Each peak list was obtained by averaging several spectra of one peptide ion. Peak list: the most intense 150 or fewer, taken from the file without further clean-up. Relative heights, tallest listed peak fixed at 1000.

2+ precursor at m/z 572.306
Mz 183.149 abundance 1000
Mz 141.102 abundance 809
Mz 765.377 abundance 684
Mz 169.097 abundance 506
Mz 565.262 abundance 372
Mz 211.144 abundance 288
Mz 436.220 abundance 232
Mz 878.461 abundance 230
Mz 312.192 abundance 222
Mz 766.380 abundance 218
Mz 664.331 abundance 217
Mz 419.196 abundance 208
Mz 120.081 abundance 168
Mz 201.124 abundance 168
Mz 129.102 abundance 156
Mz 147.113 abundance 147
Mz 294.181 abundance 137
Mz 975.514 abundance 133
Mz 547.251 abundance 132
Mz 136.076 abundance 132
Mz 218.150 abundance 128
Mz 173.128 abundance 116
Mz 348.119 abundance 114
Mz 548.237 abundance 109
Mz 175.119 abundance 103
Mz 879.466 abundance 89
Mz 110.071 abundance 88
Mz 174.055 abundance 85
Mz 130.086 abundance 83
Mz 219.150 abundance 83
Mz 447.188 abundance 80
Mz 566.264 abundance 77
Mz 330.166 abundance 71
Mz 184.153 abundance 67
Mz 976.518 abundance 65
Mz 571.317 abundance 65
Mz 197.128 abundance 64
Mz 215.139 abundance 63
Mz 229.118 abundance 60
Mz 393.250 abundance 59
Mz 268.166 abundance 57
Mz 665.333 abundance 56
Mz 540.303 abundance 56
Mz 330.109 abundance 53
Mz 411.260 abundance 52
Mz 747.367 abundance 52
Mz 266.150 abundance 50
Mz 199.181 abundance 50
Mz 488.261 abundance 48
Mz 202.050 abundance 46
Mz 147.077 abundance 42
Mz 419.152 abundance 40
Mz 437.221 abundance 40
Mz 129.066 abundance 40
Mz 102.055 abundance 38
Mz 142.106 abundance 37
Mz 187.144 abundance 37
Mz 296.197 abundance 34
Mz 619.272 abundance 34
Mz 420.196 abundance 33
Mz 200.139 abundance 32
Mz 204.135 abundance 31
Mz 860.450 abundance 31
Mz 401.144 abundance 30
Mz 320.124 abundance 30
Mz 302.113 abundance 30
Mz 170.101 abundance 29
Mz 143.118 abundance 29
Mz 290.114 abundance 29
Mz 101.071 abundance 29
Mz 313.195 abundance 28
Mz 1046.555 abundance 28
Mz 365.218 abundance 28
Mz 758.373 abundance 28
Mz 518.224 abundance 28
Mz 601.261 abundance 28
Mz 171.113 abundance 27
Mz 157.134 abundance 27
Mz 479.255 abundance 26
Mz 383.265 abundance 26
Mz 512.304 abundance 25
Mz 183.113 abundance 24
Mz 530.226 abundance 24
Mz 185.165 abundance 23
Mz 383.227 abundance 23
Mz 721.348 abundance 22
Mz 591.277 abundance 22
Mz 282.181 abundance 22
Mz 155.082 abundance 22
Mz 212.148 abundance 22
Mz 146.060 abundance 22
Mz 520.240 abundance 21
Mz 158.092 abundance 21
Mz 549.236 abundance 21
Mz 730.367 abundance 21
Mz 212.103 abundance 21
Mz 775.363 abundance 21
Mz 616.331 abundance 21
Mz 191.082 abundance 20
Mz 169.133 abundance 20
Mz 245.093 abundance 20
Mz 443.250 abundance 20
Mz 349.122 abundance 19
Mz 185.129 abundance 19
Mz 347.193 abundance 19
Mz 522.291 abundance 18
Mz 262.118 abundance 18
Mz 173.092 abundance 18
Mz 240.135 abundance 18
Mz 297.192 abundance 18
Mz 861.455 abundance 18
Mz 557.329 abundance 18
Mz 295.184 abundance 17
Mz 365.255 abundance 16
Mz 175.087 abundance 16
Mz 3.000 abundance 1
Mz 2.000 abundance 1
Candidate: PAPITVEW(diox)AK, 0.99
Modifications: dioxidation on W8
Molecular formula: C53H82N12O16
Bonds covered: 9 of 9
Peak identities:
| m/z | ion |
|---|---|
| 102.055 | Imm-E |
| 129.102 | y1-H2O |
| 130.086 | y1-NH3 |
| 141.102 | a2 |
| 142.106 | a2 isotope |
| 147.113 | y1 |
| 169.097 | b2 |
| 170.101 | b2 isotope |
| 183.149 | PI-CO internal |
| 184.153 | PI-CO internal isotope |
| 187.144 | IT-CO internal |
| 197.128 | IT-H2O internal |
| 200.139 | y2-H2O |
| 201.124 | y2-NH3 |
| 211.144 | PI internal |
| 212.148 | PI internal isotope |
| 215.139 | IT internal |
| 218.150 | y2 |
| 229.118 | VE internal |
| 262.118 | W(diox)A-CO internal |
| 266.150 | b3 |
| 282.181 | API internal |
| 290.114 | W(diox)A internal |
| 294.181 | PIT-H2O internal |
| 295.184 | PIT-H2O internal isotope |
| 312.192 | PIT internal |
| 313.195 | PIT internal isotope |
| 320.124 | EW(diox)-CO internal |
| 330.109 | EW(diox)-H2O internal |
| 330.166 | TVE internal |
| 348.119 | EW(diox) internal |
| 349.122 | EW(diox) internal isotope |
| 383.227 | APIT internal |
| 401.144 | EW(diox)A-H2O internal |
| 411.260 | PITV internal |
| 419.152 | EW(diox)A internal |
| 419.196 | y3-NH3 |
| 420.196 | y3-NH3 isotope |
| 436.220 | y3 |
| 437.221 | y3 isotope |
| 443.250 | ITVE internal |
| 447.188 | VEW(diox) internal |
| 479.255 | y8-H2O^2 |
| 488.261 | y8^2 |
| 518.224 | VEW(diox)A internal |
| 540.303 | PITVE internal |
| 547.251 | y4-H2O |
| 548.237 | y4-NH3 |
| 549.236 | y4-NH3 isotope |
| 565.262 | y4 |
| 566.264 | y4 isotope |
| 664.331 | y5 |
| 665.333 | y5 isotope |
| 747.367 | y6-H2O |
| 758.373 | PITVEW(diox) internal |
| 765.377 | y6 |
| 766.380 | y6 isotope |
| 860.450 | y7-H2O |
| 861.455 | y7-H2O isotope |
| 878.461 | y7 |
| 879.466 | y7 isotope |
| 975.514 | y8 |
| 976.518 | y8 isotope |
| 1046.555 | y9 |

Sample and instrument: Sample: Escherichia coli. Fragmentation used: HCD.